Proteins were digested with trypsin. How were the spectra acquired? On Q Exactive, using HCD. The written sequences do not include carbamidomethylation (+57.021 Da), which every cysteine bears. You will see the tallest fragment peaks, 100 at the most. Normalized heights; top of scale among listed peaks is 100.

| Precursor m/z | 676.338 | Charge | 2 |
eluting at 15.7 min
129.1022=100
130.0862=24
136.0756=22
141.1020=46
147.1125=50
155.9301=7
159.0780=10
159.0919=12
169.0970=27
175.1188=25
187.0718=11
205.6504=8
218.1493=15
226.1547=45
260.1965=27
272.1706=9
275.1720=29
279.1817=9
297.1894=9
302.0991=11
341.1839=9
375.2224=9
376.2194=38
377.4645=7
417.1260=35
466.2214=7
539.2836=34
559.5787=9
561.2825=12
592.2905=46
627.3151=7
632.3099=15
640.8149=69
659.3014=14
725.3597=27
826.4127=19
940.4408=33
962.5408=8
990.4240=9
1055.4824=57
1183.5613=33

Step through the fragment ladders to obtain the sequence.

A precursor at m/z 676.338 with charge 2+ means a neutral mass of 1350.661 Da.

Reading the y ions from the C-terminus, with water plus a proton (19.018) as the start:
y1 147.1125: +128.0947 = K
y2 218.1493: +71.0368 = A
y3 275.1720: +57.0227 = G
y4 376.2194: +101.0474 = T
y5 539.2836: +163.0642 = Y
y6 725.3597: +186.0761 = W
y7 826.4127: +101.0530 = T
y8 940.4408: +114.0281 = N
y9 1055.4824: +115.0416 = D
y10 1183.5613: +128.0789 = K
How far from the last y ion to MH+? 168.11 = a gap (could be A + P, in either order)

b series | from N-terminus | start H+ (1.007):
b2 169.0970: +168.0897 = a gap (could be A + P, in either order)
b3 297.1894: +128.0924 = K
b 627.3151: +330.1257 = a gap (residues unknown)

The steps fix [168.0897]KDNTWYTGAK, where a mass stands for residues that they leave open.

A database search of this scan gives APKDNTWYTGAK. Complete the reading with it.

AP weighs 168.090, for the gap of 168.0897.
Whole peptide: calculated 1350.657 Da, measured 1350.661.

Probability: 0.99
Fragment annotation:
129.1022: y1-H2O
130.0862: y1-NH3
136.0756: immonium Y
141.1020: a2
147.1125: y1
159.0780: TG internal
159.0919: immonium W
169.0970: b2
218.1493: y2
226.1547: PK internal
275.1720: y3
279.1817: b3-H2O
297.1894: b3
341.1839: PKD internal
376.2194: y4
539.2836: y5
592.2905: y10²⁺
627.3151: b6
632.3099: y11-NH3²⁺
640.8149: y11²⁺
725.3597: y6
826.4127: y7
940.4408: y8
1055.4824: y9
1183.5613: y10